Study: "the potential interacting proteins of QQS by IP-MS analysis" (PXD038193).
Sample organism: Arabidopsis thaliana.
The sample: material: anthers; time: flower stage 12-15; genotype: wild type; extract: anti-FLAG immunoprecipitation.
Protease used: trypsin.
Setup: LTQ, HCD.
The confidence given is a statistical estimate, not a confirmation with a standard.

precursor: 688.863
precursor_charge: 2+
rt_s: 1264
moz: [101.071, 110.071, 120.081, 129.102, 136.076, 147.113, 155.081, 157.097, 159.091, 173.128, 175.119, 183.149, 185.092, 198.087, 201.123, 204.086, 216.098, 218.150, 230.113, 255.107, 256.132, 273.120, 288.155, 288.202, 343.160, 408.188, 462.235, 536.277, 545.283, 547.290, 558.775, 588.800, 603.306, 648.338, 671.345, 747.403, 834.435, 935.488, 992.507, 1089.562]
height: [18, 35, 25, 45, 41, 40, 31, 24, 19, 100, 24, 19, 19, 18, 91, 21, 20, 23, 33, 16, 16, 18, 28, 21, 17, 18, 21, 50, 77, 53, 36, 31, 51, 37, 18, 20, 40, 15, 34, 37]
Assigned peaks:
m/z 147.113: y1 +K
m/z 218.150: y2 +A
m/z 547.290: y5 +PTM
m/z 648.338: y6 +T
m/z 747.403: y7 +V
m/z 834.435: y8 +S
m/z 935.488: y9 +T
m/z 992.507: y10 +G
m/z 1089.562: y11 +P
m/z 545.283: y11++
m/z 588.800: y12++ +S
m/z 201.123: b2 +SI
m/z 288.155: b3 +S
m/z 129.102: y1-H2O
m/z 536.277: y11-H2O++
m/z 173.128: a2
m/z 155.081: internal PG
m/z 157.097: internal SP-CO
m/z 185.092: internal SP
m/z 343.160: internal SPGT
Sequence: SISPGTSVTPTMAK
How sure: very likely
PTMs: none; Share of listed intensity explained: 63%; Cleavages seen: 10 of 13; Neutral mass: 1375.711 Da; Cleavage: one end was not made by the enzyme; Order not fixed by the main ion series: S1-I2, P10-M12